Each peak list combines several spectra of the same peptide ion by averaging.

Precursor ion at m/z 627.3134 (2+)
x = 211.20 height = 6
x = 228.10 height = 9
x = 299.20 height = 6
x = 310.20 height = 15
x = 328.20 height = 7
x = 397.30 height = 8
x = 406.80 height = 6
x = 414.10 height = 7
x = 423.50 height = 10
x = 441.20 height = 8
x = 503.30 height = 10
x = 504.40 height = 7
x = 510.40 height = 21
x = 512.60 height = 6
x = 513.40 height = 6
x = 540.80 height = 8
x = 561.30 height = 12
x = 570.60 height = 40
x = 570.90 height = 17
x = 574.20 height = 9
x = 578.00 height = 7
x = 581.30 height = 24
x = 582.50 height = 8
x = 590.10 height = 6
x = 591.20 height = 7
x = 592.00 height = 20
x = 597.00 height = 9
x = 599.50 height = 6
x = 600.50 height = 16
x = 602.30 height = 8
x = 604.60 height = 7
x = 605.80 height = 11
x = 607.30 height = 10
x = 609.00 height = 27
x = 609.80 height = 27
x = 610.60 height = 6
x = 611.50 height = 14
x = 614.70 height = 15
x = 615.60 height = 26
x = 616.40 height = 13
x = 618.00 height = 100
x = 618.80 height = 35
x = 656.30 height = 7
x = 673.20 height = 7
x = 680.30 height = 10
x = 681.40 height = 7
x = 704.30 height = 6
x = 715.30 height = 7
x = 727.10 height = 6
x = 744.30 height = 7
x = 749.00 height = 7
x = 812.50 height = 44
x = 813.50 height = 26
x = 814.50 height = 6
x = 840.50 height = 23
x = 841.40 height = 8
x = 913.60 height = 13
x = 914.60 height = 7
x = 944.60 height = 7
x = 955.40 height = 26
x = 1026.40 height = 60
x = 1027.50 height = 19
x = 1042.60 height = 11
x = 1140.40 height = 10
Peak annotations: y(2) 310.20, y(3) 423.50, y(4) 510.40, y(5) 581.30, y(6) 680.30, y(7) 840.50, y(8) 955.40, y(9) 1026.40, y(10) 1140.40, y(10)++ 570.60, b(2) 228.10, b(3) 299.20, b(4) 414.10, b(5) 574.20, b(6) 673.20, b(7) 744.30, b(9) 944.60, b(2)-NH3 211.20, b(4)-NH3 397.30, b(6)-NH3 656.30, parent-H2O++ 618.00, y(7) M+1 841.40, y(9) M+1 1027.50
Likeliest peptide: INADC[Carbamidomethyl]VASIYK
Assignment confidence: 0.99
Runners-up: n/a
Modified residues: carbamidomethylation on C5
Elemental formula: C54H88N14O18S
Backbone bonds with an ion: 9 of 10
From protein: Chorismate mutase (aro7, O13739)
Protein positions: 221-231
Organism: Schizosaccharomyces pombe
Order not fixed by the main ion series: Y10-K11

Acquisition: The sample under study is from Schizosaccharomyces pombe. Tandem mass spectra were obtained by CID. MS2 resolution: low (0.5 m/z tolerance).